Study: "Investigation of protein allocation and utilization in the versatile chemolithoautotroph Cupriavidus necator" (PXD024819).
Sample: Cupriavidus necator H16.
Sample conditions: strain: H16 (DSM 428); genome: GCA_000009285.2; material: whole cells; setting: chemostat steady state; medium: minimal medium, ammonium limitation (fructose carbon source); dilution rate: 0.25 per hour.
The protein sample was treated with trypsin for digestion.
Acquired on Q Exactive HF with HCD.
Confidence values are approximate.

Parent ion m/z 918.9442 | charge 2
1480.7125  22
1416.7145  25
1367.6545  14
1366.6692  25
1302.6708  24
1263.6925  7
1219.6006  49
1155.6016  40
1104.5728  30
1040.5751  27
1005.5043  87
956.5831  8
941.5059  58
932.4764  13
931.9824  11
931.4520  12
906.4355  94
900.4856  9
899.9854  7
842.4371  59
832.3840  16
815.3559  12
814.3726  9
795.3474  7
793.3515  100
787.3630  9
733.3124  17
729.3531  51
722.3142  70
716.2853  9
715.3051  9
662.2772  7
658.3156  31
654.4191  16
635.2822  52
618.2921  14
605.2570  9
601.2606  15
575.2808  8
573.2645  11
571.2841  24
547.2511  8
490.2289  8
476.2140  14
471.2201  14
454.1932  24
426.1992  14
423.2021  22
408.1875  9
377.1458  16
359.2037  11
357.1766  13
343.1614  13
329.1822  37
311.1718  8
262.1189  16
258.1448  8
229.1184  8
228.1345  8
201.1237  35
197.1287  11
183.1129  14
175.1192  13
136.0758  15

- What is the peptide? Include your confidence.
  AGN[Deamidated]LNFDVVIASPDTM[Oxidation]R (confidence 0.95)

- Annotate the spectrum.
  175.1192 -> y1, 201.1237 -> int N[Deamidated]L-CO, 228.1345 -> int LN, 229.1184 -> int N[Deamidated]L, 262.1189 -> int NF, 329.1822 -> a4, 343.1614 -> int N[Deamidated]LN, 357.1766 -> b4, 359.2037 -> y3-CH4SO, 377.1458 -> int NFD, 423.2021 -> y3, 454.1932 -> b5-NH3, 471.2201 -> b5, 476.2140 -> int NFDV, 490.2289 -> int N[Deamidated]LNF, 571.2841 -> y5-CH4SO, 601.2606 -> b6-NH3, 618.2921 -> b6, 635.2822 -> y5, 658.3156 -> y6-CH4SO, 715.3051 -> b7-H2O, 716.2853 -> b7-NH3, 722.3142 -> y6, 729.3531 -> y7-CH4SO, 733.3124 -> b7, 793.3515 -> y7, 814.3726 -> b8-H2O, 815.3559 -> b8-NH3, 832.3840 -> b8, 842.4371 -> y8-CH4SO, 906.4355 -> y8, 931.4520 -> b9, 941.5059 -> y9-CH4SO, 1005.5043 -> y9, 1040.5751 -> y10-CH4SO, 1104.5728 -> y10, 1155.6016 -> y11-CH4SO, 1219.6006 -> y11, 1302.6708 -> y12-CH4SO, 1366.6692 -> y12, 1416.7145 -> y13-CH4SO, 1480.7125 -> y13